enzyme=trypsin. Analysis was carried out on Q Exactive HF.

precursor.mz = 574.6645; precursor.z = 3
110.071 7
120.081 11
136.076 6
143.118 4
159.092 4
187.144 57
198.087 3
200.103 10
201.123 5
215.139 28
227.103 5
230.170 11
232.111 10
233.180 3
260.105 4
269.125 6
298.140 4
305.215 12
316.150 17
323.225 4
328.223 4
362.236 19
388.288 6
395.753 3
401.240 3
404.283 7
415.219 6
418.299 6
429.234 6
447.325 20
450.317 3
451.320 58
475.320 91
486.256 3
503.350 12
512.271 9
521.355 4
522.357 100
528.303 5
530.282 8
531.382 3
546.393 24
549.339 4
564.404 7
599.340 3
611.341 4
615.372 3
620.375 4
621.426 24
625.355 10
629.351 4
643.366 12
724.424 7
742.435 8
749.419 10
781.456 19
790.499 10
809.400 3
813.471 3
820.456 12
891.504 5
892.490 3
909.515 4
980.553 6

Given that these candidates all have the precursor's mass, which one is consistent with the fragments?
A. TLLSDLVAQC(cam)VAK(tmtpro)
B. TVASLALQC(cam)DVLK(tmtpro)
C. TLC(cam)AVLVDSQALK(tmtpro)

A fits best.

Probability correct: 99%
Fragment matches:
a2	187.144
int(AQ)	200.103
int(LS)	201.123
b2	215.139
int(C(cam)V-CO)	232.111
int(C(cam)V)	260.105
int(LSD-H2O)	298.140
intact tag	305.215
int(LSD)	316.150
b3	328.223
int(SDLV)	415.219
int(LLSD)	429.234
y1	451.320
b5-H2O	512.271
y2	522.357
b5	530.282
a6	615.372
y3	621.426
b6-H2O	625.355
b6	643.366
b7-H2O	724.424
b7	742.435
y4	781.456
b8	813.471
y5-NH3	892.490
y5	909.515
y6	980.553